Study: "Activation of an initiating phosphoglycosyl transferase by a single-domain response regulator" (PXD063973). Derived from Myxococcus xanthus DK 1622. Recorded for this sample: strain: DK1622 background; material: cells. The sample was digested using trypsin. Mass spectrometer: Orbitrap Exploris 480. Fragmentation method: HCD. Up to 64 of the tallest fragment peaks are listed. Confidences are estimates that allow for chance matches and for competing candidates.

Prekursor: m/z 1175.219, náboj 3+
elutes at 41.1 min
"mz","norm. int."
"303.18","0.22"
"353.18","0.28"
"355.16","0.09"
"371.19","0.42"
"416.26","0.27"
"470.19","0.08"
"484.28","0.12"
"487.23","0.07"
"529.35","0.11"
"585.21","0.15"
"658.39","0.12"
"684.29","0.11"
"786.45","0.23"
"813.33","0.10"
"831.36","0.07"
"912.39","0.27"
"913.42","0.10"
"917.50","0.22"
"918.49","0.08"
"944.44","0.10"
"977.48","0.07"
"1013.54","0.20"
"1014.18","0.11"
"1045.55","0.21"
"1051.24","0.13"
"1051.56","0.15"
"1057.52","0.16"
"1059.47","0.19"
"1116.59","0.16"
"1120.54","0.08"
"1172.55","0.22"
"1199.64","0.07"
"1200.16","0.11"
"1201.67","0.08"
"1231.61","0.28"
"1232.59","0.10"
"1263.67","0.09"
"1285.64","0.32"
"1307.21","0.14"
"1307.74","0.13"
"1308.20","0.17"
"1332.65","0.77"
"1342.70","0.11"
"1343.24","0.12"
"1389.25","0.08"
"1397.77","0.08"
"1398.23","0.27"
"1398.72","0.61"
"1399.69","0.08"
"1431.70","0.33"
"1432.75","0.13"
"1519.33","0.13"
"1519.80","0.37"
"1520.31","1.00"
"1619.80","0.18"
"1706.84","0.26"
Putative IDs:
* VEPQEDDVFLLC(cam)SDGLSGMVTDAQMQEILQR (0.99)
Mods: carbamidomethylation on C12; Formula: C148H239N39O54S3; Matched intensity: 50%; From protein: Protein phosphatase 1 (pph1, Q1DAQ0); Measured neutral mass: 3522.635 Da
Identified fragments:
m/z 303.18: y2
m/z 353.18: int. QEI-H2O
m/z 355.16: int. EPQ
m/z 371.19: int. QEI
m/z 416.26: y3
m/z 470.19: int. PQED
m/z 484.28: int. QEIL
m/z 529.35: y4
m/z 658.39: y5
m/z 786.45: y6
m/z 813.33: b7
m/z 912.39: b8
m/z 917.50: y7
m/z 1045.55: y8
m/z 1059.47: b9
m/z 1116.59: y9
m/z 1172.55: b10
m/z 1231.61: y10
m/z 1285.64: b11
m/z 1332.65: y11
m/z 1431.70: y12
m/z 1619.80: y14
m/z 1706.84: y15